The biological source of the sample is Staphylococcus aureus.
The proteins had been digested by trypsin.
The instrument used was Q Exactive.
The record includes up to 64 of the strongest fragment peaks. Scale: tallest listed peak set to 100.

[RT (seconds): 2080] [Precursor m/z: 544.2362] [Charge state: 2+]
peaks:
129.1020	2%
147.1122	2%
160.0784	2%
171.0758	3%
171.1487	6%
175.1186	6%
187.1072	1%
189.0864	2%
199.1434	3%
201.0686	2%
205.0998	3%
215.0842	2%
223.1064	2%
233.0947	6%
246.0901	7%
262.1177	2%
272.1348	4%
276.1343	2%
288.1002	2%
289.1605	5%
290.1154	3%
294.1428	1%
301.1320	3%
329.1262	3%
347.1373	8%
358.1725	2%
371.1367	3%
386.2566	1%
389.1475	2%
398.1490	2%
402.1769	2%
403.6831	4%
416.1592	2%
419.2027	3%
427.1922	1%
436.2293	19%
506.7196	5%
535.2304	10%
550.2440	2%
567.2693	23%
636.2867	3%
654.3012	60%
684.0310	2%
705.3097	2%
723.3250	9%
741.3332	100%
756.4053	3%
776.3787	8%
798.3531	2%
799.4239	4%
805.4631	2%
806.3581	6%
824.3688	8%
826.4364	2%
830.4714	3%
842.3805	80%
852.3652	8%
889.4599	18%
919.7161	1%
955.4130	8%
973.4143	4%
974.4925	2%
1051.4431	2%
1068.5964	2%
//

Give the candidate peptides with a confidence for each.
#1 GGMTSSMFNR | almost certain

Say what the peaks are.
171.0758 is internal TS-H2O, 175.1186 is y_1+, 189.0864 is internal TS, 205.0998 is internal MT-CO, 215.0842 is internal MT-H2O, 233.0947 is internal MT, 246.0901 is b_3+, 262.1177 is internal FN, 272.1348 is y_2-NH3+, 289.1605 is y_2+, 290.1154 is internal GMT, 329.1262 is b_4-H2O+, 347.1373 is b_4+, 416.1592 is b_5-H2O+, 419.2027 is y_3-NH3+, 436.2293 is y_3+, 506.7196 is y_9-H2O++, 535.2304 is prec-H2O++, 550.2440 is y_4-NH3+, 567.2693 is y_4+, 636.2867 is y_5-H2O+, 654.3012 is y_5+, 723.3250 is y_6-H2O+, 741.3332 is y_6+, 824.3688 is y_7-H2O+, 842.3805 is y_7+, 955.4130 is y_8-H2O+, 973.4143 is y_8+

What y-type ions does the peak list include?
y1, y2, y3, y4, y5, y6, y7 and y8.

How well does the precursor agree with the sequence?
The error is -0.7 ppm, given a calculated m/z of 544.2366.

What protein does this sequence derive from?
Glycosyl transferase family 1 (CNH36_05185, A0AAU8WNK0), residues 16 to 25; it is shared, with other genes numbering 7.